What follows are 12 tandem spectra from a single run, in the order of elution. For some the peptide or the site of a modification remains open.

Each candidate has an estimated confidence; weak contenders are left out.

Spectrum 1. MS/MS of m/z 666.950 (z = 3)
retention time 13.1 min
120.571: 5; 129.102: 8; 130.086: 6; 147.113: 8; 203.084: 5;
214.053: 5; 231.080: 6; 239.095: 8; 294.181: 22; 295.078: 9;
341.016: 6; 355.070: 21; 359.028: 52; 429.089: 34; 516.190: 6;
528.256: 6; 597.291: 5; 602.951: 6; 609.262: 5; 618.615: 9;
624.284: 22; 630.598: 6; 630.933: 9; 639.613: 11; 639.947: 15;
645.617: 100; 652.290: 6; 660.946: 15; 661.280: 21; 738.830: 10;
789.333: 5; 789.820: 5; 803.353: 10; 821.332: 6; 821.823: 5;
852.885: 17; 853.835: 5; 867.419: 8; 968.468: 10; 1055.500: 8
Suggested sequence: MM[Dioxidation]VEHM[Oxidation]HSTSKNDEFK
Posterior probability: 55%
Alternative assignments: M[Dioxidation]MVEHM[Oxidation]HSTSKNDEFK, probability 35%; something else, probability 10%
Neutral mass: 1997.828 Da
Identified fragments (top candidate):
y1-H2O 129.102
y1-NH3 130.086
y1 147.113
y2 294.181
b2 295.078
b8 2+ 516.190
y9 2+ 528.256
parent-CH4SO 3+ 645.617
y5 652.290
parent-H2O 3+ 660.946
parent-NH3 3+ 661.280
y12 2+ 738.830
y13 2+ 803.353
y14 2+ 852.885
y7 867.419
y8 968.468
y9 1055.500

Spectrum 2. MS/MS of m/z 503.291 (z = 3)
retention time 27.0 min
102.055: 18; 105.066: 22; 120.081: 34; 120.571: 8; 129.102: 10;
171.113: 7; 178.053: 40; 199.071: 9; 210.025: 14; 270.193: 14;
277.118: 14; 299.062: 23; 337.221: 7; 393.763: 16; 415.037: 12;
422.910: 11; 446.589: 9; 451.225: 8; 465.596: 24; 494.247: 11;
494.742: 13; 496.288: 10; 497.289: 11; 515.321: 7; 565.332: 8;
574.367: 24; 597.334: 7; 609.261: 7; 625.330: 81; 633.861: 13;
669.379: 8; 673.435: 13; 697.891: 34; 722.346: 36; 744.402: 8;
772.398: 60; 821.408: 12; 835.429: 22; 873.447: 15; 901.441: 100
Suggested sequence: IGAHIDDIVNK[Carbamidomethyl]KK
Posterior probability: 35%
Alternative assignments: IGAHIDDIVNKK[Carbamidomethyl]K, probability 35%; something else, probability 30%
Neutral mass: 1506.851 Da
Identified fragments (top candidate):
y1-H2O 129.102
b2 171.113
y5 2+ 337.221
y6 2+ 393.763
y10 3+ 422.910
y11 3+ 446.589
y12 3+ 465.596
parent-H2O 3+ 497.289
y9 2+ 565.332
y4 574.367
y10 2+ 633.861
y11 2+ 669.379
y5 673.435
y12 2+ 697.891
b7 722.346
b8 835.429

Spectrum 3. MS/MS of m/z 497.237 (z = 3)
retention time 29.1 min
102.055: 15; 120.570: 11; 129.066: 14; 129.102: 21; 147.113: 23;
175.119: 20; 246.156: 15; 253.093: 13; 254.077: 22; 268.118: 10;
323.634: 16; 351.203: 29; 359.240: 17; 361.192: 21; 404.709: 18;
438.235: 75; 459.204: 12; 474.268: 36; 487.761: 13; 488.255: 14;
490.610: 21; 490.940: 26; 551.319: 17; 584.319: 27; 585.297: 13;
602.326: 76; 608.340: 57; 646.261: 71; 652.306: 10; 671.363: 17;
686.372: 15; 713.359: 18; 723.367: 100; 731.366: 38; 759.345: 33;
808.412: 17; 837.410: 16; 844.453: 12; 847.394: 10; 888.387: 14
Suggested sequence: [Acetyl]-DRM[Oxidation]GQLEQDIAR
Posterior probability: 75%
Alternative assignments: something else, probability 25%
Neutral mass: 1488.689 Da
Identified fragments:
Imm-E 102.055
y1 175.119
y2 246.156
b5 2+ 323.634
y3 359.240
y4 474.268
y5-H2O 584.319
y5-NH3 585.297
y5 602.326
b5 646.261
y6-H2O 713.359
y6 731.366
b6 759.345
y7 844.453
b7 888.387

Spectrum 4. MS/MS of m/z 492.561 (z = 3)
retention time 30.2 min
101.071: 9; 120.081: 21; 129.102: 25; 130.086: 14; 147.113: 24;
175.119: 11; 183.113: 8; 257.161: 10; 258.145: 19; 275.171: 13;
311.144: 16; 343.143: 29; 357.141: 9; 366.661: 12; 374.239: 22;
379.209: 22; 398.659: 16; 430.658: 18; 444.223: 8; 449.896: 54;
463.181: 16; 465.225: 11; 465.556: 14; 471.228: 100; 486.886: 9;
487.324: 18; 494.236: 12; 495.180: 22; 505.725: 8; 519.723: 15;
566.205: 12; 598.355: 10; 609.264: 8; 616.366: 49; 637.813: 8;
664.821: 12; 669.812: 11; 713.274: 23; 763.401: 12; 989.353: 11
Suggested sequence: M[Dioxidation]DRMFM[Oxidation]ELVQK
Posterior probability: 55%
Alternative assignments: MDRM[Dioxidation]FM[Oxidation]ELVQK, probability 35%
Neutral mass: 1474.661 Da
Identified fragments (top candidate):
Imm-Q 101.071
Imm-F 120.081
y1-H2O 129.102
y1-NH3 130.086
y1 147.113
y2-H2O 257.161
y2-NH3 258.145
y2 275.171
b5 2+ 357.141
y3 374.239
b6 2+ 430.658
parent-CH4SO 3+ 471.228
parent-NH3 3+ 486.886
y4 487.324
b7 2+ 495.180
b4 566.205
y5-H2O 598.355
y5 616.366
b5 713.274
y6 763.401
b7 989.353

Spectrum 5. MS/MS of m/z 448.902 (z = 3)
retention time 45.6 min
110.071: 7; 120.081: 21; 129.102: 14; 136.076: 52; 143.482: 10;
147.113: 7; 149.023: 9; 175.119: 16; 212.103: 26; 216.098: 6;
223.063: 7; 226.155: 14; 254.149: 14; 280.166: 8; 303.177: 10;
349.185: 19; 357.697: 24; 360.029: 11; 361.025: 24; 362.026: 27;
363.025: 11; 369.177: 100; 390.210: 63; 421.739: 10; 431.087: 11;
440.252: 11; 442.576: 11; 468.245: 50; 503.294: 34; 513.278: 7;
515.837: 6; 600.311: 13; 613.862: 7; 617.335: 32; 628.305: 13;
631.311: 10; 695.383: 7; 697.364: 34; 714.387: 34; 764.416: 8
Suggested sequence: [Delta:H(2)C(2)]-NLDVYPNISQR
Posterior probability: 90%
Modifications: an acetaldehyde adduct on the N-terminus
Neutral mass: 1343.684 Da
Identified fragments:
Imm-Y 136.076
y1 175.119
PN internal 212.103
SQ internal 216.098
a2 226.155
b2 254.149
y2 303.177
y6-NH3 2+ 349.185
y6 2+ 357.697
b3 369.177
y3 390.210
a4 440.252
b4 468.245
y4 503.294
y5-NH3 600.311
y5 617.335
b5 631.311
y6-NH3 697.364
y6 714.387

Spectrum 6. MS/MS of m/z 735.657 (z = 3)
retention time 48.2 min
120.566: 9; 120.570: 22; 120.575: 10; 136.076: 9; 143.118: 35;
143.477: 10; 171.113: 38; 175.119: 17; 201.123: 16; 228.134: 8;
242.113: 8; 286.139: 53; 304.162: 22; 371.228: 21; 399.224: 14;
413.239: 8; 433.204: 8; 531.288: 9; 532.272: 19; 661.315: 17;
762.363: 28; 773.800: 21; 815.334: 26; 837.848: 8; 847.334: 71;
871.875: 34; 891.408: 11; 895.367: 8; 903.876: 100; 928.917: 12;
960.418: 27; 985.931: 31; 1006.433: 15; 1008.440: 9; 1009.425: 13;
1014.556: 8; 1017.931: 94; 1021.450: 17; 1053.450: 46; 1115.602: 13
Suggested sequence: VADILFNEQM[Oxidation]DETEVEER and a sodium ion in place of a proton (+21.982 Da), position not fixed by the fragments
Posterior probability: 90%
Neutral mass: 2203.949 Da
Identified fragments:
a2 143.118
b2 171.113
y1 175.119
b3 286.139
y2 304.162
a4 371.228
b4 399.224
ADIL internal 413.239
y3 433.204
y4 532.272
y5 661.315
y6 762.363
y12 2+ 773.800
y13-CH4SO 2+ 815.334
y13 2+ 847.334
y14-CH4SO 2+ 871.875
y7 891.408
y14-NH3 2+ 895.367
y14 2+ 903.876
y15 2+ 960.418
y16-CH4SO 2+ 985.931
y8 1006.433
y16-NH3 2+ 1009.425
y16 2+ 1017.931
y17-CH4SO 2+ 1021.450
y17 2+ 1053.450

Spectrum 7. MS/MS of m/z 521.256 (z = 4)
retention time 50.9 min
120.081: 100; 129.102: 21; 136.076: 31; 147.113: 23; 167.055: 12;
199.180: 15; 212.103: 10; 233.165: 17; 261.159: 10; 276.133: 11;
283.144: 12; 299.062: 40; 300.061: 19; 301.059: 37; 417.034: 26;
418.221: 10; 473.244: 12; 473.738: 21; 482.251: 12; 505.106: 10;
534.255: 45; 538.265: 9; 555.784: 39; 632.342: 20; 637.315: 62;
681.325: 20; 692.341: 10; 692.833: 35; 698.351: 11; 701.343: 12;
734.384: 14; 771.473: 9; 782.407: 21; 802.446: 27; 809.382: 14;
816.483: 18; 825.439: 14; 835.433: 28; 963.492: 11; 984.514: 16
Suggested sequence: [Acetyl]-KYEAFQYFQTC[Carbamidomethyl]EAVKK
Posterior probability: 65%
Alternative assignments: something else, probability 35%
Neutral mass: 2080.995 Da
Identified fragments:
Imm-F 120.081
y1-H2O 129.102
Imm-Y 136.076
y1 147.113
FQ internal 276.133
y7 2+ 418.221
y8-H2O 2+ 473.244
y8-NH3 2+ 473.738
y8 2+ 482.251
b4 534.255
y9 2+ 555.784
y10 2+ 637.315
b5 681.325
y11-H2O 2+ 692.341
y11-NH3 2+ 692.833
y11 2+ 701.343
y6 734.384
b6 809.382
y7 835.433
y8 963.492

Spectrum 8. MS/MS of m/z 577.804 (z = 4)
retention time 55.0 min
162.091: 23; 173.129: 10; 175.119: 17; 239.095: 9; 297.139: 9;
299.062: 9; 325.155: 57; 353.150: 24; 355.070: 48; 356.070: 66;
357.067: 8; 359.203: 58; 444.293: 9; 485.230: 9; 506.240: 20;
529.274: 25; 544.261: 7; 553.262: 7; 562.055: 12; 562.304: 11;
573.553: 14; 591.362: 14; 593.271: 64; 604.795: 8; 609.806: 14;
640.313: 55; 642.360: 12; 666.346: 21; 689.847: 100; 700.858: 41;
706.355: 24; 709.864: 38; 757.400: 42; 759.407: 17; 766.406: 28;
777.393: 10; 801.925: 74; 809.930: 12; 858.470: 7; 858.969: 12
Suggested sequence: K[Carboxymethyl]VHINGC[Carbamidomethyl]HTLLSLALSM[Oxidation]PSR
Posterior probability: 65%
Alternative assignments: something else, probability 35%
Neutral mass: 2307.187 Da
Identified fragments:
y1 175.119
y5 2+ 297.139
y3 359.203
y4 506.240
y5-CH4SO 529.274
b9-H2O 2+ 544.261
b9 2+ 553.262
y5 593.271
b10 2+ 609.806
y6-CH4SO 642.360
b11 2+ 666.346
b12-H2O 2+ 700.858
y6 706.355
b12 2+ 709.864
b13-H2O 2+ 757.400
b13 2+ 766.406
y7 777.393
b14 2+ 801.925
b15 2+ 858.470
b15 2+ M+1 858.969

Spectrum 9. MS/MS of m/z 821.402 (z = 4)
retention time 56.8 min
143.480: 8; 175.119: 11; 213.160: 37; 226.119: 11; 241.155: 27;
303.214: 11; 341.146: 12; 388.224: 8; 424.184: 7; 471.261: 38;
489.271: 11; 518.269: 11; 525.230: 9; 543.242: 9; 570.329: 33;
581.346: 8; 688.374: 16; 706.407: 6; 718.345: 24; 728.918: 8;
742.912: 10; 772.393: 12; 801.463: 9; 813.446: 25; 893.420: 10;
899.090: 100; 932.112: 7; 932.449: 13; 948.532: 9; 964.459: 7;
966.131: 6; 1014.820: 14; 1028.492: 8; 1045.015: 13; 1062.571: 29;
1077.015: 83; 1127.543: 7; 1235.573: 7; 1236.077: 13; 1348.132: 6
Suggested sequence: [Delta:H(2)C(2)]-TIFTVPQDTTPGATSNDLHHLVSVM[Oxidation]C[Carbamidomethyl]DKR
Posterior probability: 35%
Alternative assignments: something else, probability 65%
Neutral mass: 3281.579 Da
Identified fragments:
y1 175.119
a2 213.160
PQ internal 226.119
b2 241.155
y2 303.214
PQD internal 341.146
b3 388.224
b4-H2O 471.261
b4 489.271
PQDTT internal 543.242
b5-H2O 570.329
y19 3+ 718.345
b7 813.446
y24 3+ 899.090
y25 3+ 932.112
y25 3+ M+1 932.449
y16 2+ 964.459
y27 3+ 1014.820
y18 2+ 1028.492
y19-CH4SO 2+ 1045.015
y19 2+ 1077.015
y20 2+ 1127.543
y22 2+ 1235.573
y22 2+ M+1 1236.077
y24 2+ 1348.132

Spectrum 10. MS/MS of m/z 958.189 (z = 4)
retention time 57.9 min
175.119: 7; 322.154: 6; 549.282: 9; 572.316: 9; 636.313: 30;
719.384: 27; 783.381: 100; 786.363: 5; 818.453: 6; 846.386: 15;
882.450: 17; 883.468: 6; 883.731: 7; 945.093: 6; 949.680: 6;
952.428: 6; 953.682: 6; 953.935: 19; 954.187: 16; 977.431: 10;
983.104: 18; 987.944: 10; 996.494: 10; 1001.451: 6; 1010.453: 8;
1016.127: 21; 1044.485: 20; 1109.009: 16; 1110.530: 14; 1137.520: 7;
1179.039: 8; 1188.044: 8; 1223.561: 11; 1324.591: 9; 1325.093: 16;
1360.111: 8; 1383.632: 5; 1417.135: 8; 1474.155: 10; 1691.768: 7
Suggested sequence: IEDQDEFWKRTQDPDAIEGTASDANNVFSNLM[Oxidation]R selected as M+1
Posterior probability: 99%
Modifications: oxidation on M32
Formula: C162H246N46O60S
Neutral mass: 3828.727 Da (M+1 peak)
Identified fragments:
y1 175.119
y2 322.154
y4 549.282
y5-CH4SO 572.316
y5 636.313
y6-CH4SO 719.384
y6 783.381
y7-CH4SO 818.453
b13 2+ 846.386
y7 882.450
b25 3+ 945.093
b15 2+ 952.428
parent-NH3 4+ 953.682
parent-NH3 4+ M+1 953.935
parent-NH3 4+ M+2 954.187
b26 3+ 983.104
b16 2+ 987.944
y8 996.494
b27 3+ 1016.127
b17 2+ 1044.485
b18 2+ 1109.009
y9 1110.530
b19 2+ 1137.520
b20-H2O 2+ 1179.039
b20 2+ 1188.044
b21 2+ 1223.561
b23 2+ 1324.591
b23 2+ M+1 1325.093
b24 2+ 1360.111
y12 1383.632
b25 2+ 1417.135
b26 2+ 1474.155
b13 1691.768

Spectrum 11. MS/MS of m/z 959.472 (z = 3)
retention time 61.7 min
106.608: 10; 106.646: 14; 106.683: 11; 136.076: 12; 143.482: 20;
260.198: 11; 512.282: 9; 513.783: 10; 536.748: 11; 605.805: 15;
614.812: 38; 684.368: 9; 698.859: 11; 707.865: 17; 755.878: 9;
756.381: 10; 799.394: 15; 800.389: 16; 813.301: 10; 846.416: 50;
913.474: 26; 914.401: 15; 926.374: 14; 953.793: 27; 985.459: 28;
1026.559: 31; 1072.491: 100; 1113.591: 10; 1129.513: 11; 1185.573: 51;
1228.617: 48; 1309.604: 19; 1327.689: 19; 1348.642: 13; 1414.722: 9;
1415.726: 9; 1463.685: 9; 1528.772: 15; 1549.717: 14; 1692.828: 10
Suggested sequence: [Carbamidomethyl]-ATDLRADLLSDVSNYISADDTAHDLK
Posterior probability: 35%
Alternative assignments: ATDLRAD[Carbamidomethyl]LLSDVSNYISADDTAHDLK, probability 15%; ATD[Carbamidomethyl]LRADLLSDVSNYISADDTAHDLK, probability 15%; something else, probability 35%
Neutral mass: 2875.394 Da
Identified fragments (top candidate):
Imm-Y 136.076
y2 260.198
y4 512.282
b9 2+ 513.783
y10 2+ 536.748
b11-H2O 2+ 605.805
b11 2+ 614.812
y6 684.368
b13-H2O 2+ 698.859
b13 2+ 707.865
b14-H2O 2+ 755.878
b14-H2O 2+ M+1 756.381
y7 799.394
b7 800.389
b15 2+ 846.416
b8 913.474
parent-NH3 3+ 953.793
y9 985.459
b9 1026.559
y10 1072.491
b10 1113.591
y11 1185.573
b11 1228.617
b12 1327.689
y12 1348.642
b13 1414.722
b13 M+1 1415.726
b14 1528.772
y14 1549.717

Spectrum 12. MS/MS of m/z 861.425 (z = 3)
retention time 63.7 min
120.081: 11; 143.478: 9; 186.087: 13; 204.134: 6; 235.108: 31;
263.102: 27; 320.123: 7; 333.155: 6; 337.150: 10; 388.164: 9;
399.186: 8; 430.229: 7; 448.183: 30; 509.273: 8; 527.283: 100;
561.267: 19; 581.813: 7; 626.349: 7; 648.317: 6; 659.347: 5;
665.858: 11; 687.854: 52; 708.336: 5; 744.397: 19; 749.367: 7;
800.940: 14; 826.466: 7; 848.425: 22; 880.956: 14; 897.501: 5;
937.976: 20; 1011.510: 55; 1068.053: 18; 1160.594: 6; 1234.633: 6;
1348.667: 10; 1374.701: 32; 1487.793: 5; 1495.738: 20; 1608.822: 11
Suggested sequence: DFGQIFNC[Carbamidomethyl]LLPDAH[Carbamidomethyl]ASLVPPEGK
Posterior probability: 70%
Alternative assignments: something else, probability 30%
Neutral mass: 2581.253 Da
Identified fragments:
Imm-F 120.081
GQ internal 186.087
y2 204.134
a2 235.108
b2 263.102
b3 320.123
FGQ internal 333.155
NC[Carbamidomethyl]L internal 388.164
y4 430.229
b4 448.183
y5-H2O 509.273
y5 527.283
b5 561.267
y11 2+ 581.813
y6 626.349
y13 2+ 687.854
b6 708.336
y14 2+ 744.397
y15 2+ 800.940
y8 826.466
y16 2+ 880.956
y9 897.501
y17 2+ 937.976
y18 2+ 1011.510
y19 2+ 1068.053
y21 2+ 1160.594
y13 1374.701
y14 1487.793

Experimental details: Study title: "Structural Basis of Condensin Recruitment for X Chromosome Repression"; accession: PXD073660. Organism of origin: Caenorhabditis elegans. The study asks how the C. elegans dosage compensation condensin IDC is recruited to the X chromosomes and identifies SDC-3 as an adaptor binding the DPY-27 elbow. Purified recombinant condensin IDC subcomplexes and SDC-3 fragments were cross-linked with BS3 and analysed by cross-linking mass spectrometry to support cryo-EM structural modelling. Sample details: treatment: BS3 cross-linking; dose: 0.5 mM BS3; extract: in-gel trypsin digest of cross-linked bands. Protein digestion was performed with trypsin. The instrument used was Orbitrap Ascend.